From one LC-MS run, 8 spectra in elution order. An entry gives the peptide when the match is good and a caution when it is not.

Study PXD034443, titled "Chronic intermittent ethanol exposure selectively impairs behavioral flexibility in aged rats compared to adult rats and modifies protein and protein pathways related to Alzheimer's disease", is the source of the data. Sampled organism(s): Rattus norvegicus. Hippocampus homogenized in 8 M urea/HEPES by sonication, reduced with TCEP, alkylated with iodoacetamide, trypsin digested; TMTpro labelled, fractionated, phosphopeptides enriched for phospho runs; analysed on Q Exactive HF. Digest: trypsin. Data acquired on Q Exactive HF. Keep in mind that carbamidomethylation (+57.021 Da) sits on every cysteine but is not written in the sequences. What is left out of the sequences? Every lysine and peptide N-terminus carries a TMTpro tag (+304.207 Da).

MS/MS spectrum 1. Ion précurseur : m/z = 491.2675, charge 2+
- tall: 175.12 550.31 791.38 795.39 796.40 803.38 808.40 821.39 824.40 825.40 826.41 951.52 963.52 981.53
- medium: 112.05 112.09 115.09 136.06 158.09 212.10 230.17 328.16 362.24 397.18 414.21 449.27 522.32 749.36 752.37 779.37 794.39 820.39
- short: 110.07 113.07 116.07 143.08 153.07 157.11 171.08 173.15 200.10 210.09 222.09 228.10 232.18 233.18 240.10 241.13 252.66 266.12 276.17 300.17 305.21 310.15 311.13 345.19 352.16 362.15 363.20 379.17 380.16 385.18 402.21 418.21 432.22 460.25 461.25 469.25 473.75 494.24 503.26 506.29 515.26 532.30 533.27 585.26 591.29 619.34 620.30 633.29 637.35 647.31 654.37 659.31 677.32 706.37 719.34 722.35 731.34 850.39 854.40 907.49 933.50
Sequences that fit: {"GSTSS[-18.0106]TR": "30%", "GSTSST[-18.0106]R": "10%"}
The fragments leave the site open.
Ion assignments for the leading candidate:
| m/z | ion |
|---|---|
| 112.09 | R-NH3 immonium |
| 157.11 | y1-H2O |
| 158.09 | y1-NH3 |
| 175.12 | y1 |
| 276.17 | y2 |
| 305.21 | tag ion |
| 328.16 | y3-NH3 |
| 345.19 | y3 |
| 362.24 | b1 |
| 414.21 | y4-H2O |
| 432.22 | y4 |
| 449.27 | b2 |
| 515.26 | y5-H2O |
| 522.32 | a3 |
| 532.30 | b3-H2O |
| 533.27 | y5 |
| 550.31 | b3 |
| 619.34 | b4-H2O |
| 620.30 | y6 |
| 637.35 | b4 |
| 706.37 | b5 |
| 981.53 | parent |

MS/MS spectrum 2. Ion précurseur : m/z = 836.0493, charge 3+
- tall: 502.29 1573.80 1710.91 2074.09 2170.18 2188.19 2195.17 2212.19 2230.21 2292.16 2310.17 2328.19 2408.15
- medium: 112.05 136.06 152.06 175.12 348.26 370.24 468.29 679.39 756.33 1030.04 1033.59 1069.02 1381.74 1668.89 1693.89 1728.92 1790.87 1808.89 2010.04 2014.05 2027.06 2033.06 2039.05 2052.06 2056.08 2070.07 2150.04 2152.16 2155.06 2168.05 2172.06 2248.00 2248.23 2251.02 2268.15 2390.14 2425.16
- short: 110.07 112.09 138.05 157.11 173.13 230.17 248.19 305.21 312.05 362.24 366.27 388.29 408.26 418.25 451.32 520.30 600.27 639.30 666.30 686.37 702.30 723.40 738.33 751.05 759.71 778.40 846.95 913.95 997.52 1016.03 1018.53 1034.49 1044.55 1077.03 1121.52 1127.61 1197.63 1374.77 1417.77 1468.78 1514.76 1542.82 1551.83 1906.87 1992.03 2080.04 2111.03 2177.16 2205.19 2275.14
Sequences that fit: {"GGT[+79.9663]PAGS[+79.9663]TRGS[+79.9663]PTRPNPPVR": "65%", "GGT[+79.9663]PAGST[+79.9663]RGS[+79.9663]PTRPNPPVR": "15%"}
The fragments leave the site open.
Ion assignments for the leading candidate:
| m/z | ion |
|---|---|
| 112.09 | R-NH3 immonium |
| 157.11 | y1-H2O |
| 175.12 | y1 |
| 305.21 | tag ion |
| 362.24 | b1 |
| 418.25 | y7²⁺ |
| 468.29 | y4 |
| 502.29 | b3-H3PO4 |
| 600.27 | b3 |
| 679.39 | y6 |
| 1033.59 | y9 |
| 1514.76 | y13 |
| 1808.89 | y17-H3PO4 |
| 1906.87 | y17 |

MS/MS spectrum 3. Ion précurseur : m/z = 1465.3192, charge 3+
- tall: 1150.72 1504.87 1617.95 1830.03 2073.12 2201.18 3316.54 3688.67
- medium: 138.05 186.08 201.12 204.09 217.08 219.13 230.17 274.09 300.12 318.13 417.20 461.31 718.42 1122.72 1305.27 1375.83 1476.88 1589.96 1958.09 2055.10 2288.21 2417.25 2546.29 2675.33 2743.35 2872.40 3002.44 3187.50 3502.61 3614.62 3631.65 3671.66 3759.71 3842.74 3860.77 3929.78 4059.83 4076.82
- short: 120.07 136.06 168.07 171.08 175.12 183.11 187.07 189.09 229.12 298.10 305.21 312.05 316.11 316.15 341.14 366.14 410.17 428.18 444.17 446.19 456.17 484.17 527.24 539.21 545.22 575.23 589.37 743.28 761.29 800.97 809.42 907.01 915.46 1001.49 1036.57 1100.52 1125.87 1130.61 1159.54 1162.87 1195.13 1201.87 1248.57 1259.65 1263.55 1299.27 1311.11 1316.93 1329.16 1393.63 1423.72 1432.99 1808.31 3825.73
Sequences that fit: {"RQEKPQELPDQDQSEEES[+79.9663]EEGEEGEEGATSEVT": "40%", "RQEKPQELPDQDQSEEESEEGEEGEEGATS[+79.9663]EVT": "35%", "RQEKPQELPDQDQSEEESEEGEEGEEGAT[+79.9663]SEVT": "20%"}
The fragments leave the site open.
Ion assignments for the leading candidate:
| m/z | ion |
|---|---|
| 120.07 | y1 |
| 171.08 | int TS-H2O |
| 187.07 | int EG |
| 189.09 | int TS |
| 201.12 | y2-H2O |
| 217.08 | int SE |
| 219.13 | y2 |
| 229.12 | int EV |
| 298.10 | int EEG-H2O |
| 300.12 | int TSE-H2O |
| 305.21 | tag ion |
| 316.11 | int EEG |
| 316.15 | int SEV |
| 318.13 | int TSE |
| 341.14 | int PDQ |
| 417.20 | y4-H2O |
| 456.17 | int PDQD |
| 461.31 | b1 |
| 589.37 | b2 |
| 718.42 | b3 |
| 800.97 | b8-NH3²⁺ |
| 907.01 | b10-NH3²⁺ |
| 1122.72 | a4 |
| 1150.72 | b4 |
| 1329.16 | b17-H2O²⁺ |
| 1375.83 | b6 |
| 1476.88 | a7 |
| 1504.87 | b7 |
| 1589.96 | a8 |
| 1617.95 | b8 |
| 1830.03 | b10 |
| 1958.09 | b11 |
| 2055.10 | b12-H2O |
| 2073.12 | b12 |
| 2201.18 | b13 |
| 2288.21 | b14 |
| 2417.25 | b15 |
| 2546.29 | b16 |
| 2675.33 | b17 |
| 3002.44 | b20-H3PO4 |

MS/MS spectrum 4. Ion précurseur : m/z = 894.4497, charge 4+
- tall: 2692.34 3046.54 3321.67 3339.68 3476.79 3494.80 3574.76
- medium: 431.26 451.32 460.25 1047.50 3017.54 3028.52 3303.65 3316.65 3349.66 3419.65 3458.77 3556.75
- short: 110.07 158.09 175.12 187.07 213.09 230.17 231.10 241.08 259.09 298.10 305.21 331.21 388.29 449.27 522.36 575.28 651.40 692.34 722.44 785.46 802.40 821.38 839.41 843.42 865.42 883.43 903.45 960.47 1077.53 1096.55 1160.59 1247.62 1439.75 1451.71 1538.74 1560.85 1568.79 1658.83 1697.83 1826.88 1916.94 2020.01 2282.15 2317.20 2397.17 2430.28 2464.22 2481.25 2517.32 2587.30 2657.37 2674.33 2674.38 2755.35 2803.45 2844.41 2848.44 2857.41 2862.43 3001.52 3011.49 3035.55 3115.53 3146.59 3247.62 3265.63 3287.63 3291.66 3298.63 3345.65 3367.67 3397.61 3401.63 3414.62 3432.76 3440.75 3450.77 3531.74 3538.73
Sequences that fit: {"GSPT[+79.9663]RPNPPVRN[+0.9840]LHQSGFSLSGTQVDEGVR": "90%"}
Modifications: phosphorylation on T4 and deamidation on N12
Theoretical neutral mass: 3573.7650 Da
Backbone bonds with an ion: 17 of 29
Order not shown by the fragments: G1-S2, P3-T4, P6-N7, P8-N12, L13-Q15, G17-F18, Q24-V25, G28-V29
Ion assignments:
| m/z | ion |
|---|---|
| 110.07 | H immonium |
| 158.09 | y1-NH3 |
| 175.12 | y1 |
| 305.21 | tag ion |
| 331.21 | y3 |
| 431.26 | b2-H2O |
| 449.27 | b2 |
| 460.25 | y4 |
| 575.28 | y5 |
| 785.46 | b5-H3PO4 |
| 802.40 | y7 |
| 843.42 | b20³⁺ |
| 865.42 | b5-H2O |
| 883.43 | b5 |
| 903.45 | y8 |
| 960.47 | y9 |
| 1047.50 | y10 |
| 1160.59 | y11 |
| 1247.62 | y12 |
| 1451.71 | y14 |
| 1538.74 | y15 |
| 1560.85 | b12-H3PO4 |
| 1658.83 | b12 |
| 1916.94 | y18 |
| 2020.01 | b15-NH3 |
| 2317.20 | b19-H3PO4 |
| 2397.17 | b19-H2O |
| 2430.28 | b20-H3PO4 |
| 2464.22 | y23-NH3 |
| 2481.25 | y23 |
| 2517.32 | b21-H3PO4 |
| 2674.33 | y25-H2O |
| 2692.34 | y25 |
| 2755.35 | b23-H2O |
| 2803.45 | b24-H3PO4 |
| 2848.44 | y26 |
| 3017.54 | b26-H3PO4 |
| 3028.52 | y28-H3PO4 |
| 3115.53 | b26 |
| 3146.59 | b27-H3PO4 |
| 3574.76 | parent |

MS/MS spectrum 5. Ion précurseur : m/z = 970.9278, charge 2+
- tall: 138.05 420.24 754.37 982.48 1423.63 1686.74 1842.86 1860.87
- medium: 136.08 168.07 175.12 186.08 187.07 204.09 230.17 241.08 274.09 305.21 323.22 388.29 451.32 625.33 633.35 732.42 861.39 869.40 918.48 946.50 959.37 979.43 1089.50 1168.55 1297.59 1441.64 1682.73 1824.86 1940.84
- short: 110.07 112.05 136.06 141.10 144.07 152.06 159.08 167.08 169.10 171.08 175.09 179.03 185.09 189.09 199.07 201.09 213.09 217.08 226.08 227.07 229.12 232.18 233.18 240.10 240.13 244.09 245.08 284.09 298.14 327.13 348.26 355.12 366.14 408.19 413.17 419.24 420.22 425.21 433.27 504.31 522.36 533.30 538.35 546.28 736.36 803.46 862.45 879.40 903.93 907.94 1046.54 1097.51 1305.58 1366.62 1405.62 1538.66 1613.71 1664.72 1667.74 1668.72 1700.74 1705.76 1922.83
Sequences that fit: {"N[+0.9840]GS[+79.9663]EADIDESLYSR": "90%"}
Modifications: deamidation on N1 and phosphorylation on S3
Theoretical neutral mass: 1939.8373 Da
Backbone bonds with an ion: 10 of 13
Order not shown by the fragments: G2-S3, S10-L11, Y12-S13
Ion assignments:
| m/z | ion |
|---|---|
| 136.08 | Y immonium |
| 175.12 | y1 |
| 305.21 | tag ion |
| 408.19 | y3-NH3 |
| 420.24 | b1 |
| 425.21 | y3 |
| 546.28 | b3-H3PO4 |
| 625.33 | y5 |
| 736.36 | y6-H2O |
| 754.37 | y6 |
| 861.39 | b6-H3PO4 |
| 869.40 | y7 |
| 959.37 | b6 |
| 982.48 | y8 |
| 1089.50 | b8-H3PO4 |
| 1097.51 | y9 |
| 1168.55 | y10 |
| 1297.59 | y11 |
| 1305.58 | b10-H3PO4 |
| 1366.62 | y12-H3PO4 |
| 1423.63 | y13-H3PO4 |
| 1940.84 | parent |

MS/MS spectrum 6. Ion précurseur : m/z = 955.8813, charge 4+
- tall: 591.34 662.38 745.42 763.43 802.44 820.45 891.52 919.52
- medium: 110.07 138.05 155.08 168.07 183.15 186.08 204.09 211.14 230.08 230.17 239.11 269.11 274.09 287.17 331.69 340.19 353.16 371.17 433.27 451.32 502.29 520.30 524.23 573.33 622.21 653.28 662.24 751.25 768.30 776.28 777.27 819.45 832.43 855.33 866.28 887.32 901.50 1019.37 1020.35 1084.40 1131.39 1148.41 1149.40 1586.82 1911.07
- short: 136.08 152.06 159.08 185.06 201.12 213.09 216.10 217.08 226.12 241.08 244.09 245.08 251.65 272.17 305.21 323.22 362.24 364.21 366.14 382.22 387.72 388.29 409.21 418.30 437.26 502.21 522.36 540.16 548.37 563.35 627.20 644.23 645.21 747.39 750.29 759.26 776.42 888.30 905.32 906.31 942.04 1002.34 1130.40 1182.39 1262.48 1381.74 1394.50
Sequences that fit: {"GASAATGVPLES[+79.9663]DEDSN[+0.9840]DNDNDLENENCMHTN": "20%", "GASAATGVPLES[+79.9663]DEDSNDN[+0.9840]DNDLENENCMHTN": "20%", "GASAATGVPLES[+79.9663]DEDSNDNDN[+0.9840]DLENENCMHTN": "20%", "GASAATGVPLES[+79.9663]DEDSNDNDNDLEN[+0.9840]ENCMHTN": "15%"}
Ion assignments for the leading candidate:
| m/z | ion |
|---|---|
| 110.07 | H immonium |
| 159.08 | int AS |
| 183.15 | int PL-CO |
| 211.14 | int PL |
| 216.10 | y2-H2O |
| 217.08 | y2-NH3 |
| 230.08 | int DN |
| 239.11 | int HT |
| 244.09 | int EN |
| 245.08 | int DE |
| 269.11 | int MH |
| 305.21 | tag ion |
| 340.19 | int PLE |
| 353.16 | y3-H2O |
| 362.24 | b1 |
| 371.17 | y3 |
| 433.27 | b2 |
| 502.21 | y4 |
| 502.29 | b3-H2O |
| 520.30 | b3 |
| 563.35 | a4 |
| 573.33 | b4-H2O |
| 591.34 | b4 |
| 622.21 | int PLES[+79.9663]D |
| 644.23 | y5-H2O |
| 645.21 | y5-NH3 |
| 662.24 | y5 |
| 662.38 | b5 |
| 745.42 | b6-H2O |
| 751.25 | int PLES[+79.9663]DE |
| 759.26 | y6-NH3 |
| 763.43 | b6 |
| 776.28 | y6 |
| 802.44 | b7-H2O |
| 820.45 | b7 |
| 887.32 | y7-H2O |
| 888.30 | y7-NH3 |
| 891.52 | a8 |
| 901.50 | b8-H2O |
| 905.32 | y7 |
| 919.52 | b8 |
| 1002.34 | y8-NH3 |
| 1019.37 | y8 |
| 1130.40 | y9-H2O |
| 1131.39 | y9-NH3 |
| 1148.41 | y9 |

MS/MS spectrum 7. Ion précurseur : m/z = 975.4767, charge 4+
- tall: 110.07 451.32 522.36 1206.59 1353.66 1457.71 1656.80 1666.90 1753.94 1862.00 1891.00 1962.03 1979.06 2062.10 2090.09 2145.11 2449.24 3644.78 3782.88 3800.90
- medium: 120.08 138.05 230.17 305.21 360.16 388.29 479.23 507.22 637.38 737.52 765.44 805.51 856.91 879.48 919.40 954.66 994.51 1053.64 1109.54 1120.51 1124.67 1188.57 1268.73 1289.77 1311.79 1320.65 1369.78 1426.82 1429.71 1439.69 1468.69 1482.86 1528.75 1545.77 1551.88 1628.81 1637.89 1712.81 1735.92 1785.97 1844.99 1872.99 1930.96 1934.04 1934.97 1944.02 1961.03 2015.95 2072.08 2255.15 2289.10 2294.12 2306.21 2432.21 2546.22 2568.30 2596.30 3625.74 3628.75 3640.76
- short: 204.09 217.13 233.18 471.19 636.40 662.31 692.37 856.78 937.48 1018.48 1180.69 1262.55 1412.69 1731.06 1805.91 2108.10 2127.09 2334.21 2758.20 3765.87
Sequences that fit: {"MGQAGSTIS[+79.9663]NSHAQPFDFPDDNQN[+0.9840]AKK": "45%", "MGQAGSTIS[+79.9663]NSHAQPFDFPDDN[+0.9840]QNAKK": "30%", "MGQAGSTIS[+79.9663]NSHAQPFDFPDDNQ[+0.9840]NAKK": "10%"}
Ion assignments for the leading candidate:
| m/z | ion |
|---|---|
| 110.07 | H immonium |
| 120.08 | F immonium |
| 305.21 | tag ion |
| 451.32 | y1 |
| 692.37 | b4 |
| 856.78 | y17³⁺ |
| 937.48 | b7 |
| 954.66 | y3 |
| 1311.79 | y6 |
| 1320.65 | b11-H3PO4 |
| 1426.82 | y7 |
| 1457.71 | b12-H3PO4 |
| 1528.75 | b13-H3PO4 |
| 1656.80 | b14-H3PO4 |
| 1785.97 | y10 |
| 2015.95 | b17-H3PO4 |
| 2127.09 | y13-H2O |
| 2145.11 | y13 |
| 2255.15 | y14-H2O |
| 2568.30 | y17 |

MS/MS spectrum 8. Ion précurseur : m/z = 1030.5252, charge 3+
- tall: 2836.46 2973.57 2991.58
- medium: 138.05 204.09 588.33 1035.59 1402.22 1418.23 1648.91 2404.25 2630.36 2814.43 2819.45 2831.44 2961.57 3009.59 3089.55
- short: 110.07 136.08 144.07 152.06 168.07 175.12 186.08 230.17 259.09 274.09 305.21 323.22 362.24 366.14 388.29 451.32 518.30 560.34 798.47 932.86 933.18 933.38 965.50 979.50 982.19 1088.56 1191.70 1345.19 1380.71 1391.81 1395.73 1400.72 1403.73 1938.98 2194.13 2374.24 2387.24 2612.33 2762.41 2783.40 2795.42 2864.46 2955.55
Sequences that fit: {"GPEPLGS[+79.9663]ASSSSQESLRPPAAAPVLGSR": "35%", "GPEPLGSAS[+79.9663]SSSQESLRPPAAAPVLGSR": "15%", "GPEPLGSASSSS[+79.9663]QESLRPPAAAPVLGSR": "15%", "GPEPLGSASS[+79.9663]SSQESLRPPAAAPVLGSR": "15%"}
The fragments leave the site open.
Ion assignments for the leading candidate:
| m/z | ion |
|---|---|
| 175.12 | y1 |
| 305.21 | tag ion |
| 362.24 | b1 |
| 518.30 | y11²⁺ |
| 560.34 | a3 |
| 588.33 | b3 |
| 798.47 | b5 |
| 1035.59 | y11 |
| 1191.70 | y12 |
| 1391.81 | y14 |
| 1648.91 | y16 |
| 2194.13 | y23-H3PO4 |
| 2404.25 | y25-H3PO4 |
| 2630.36 | y27-H3PO4 |
| 3089.55 | parent |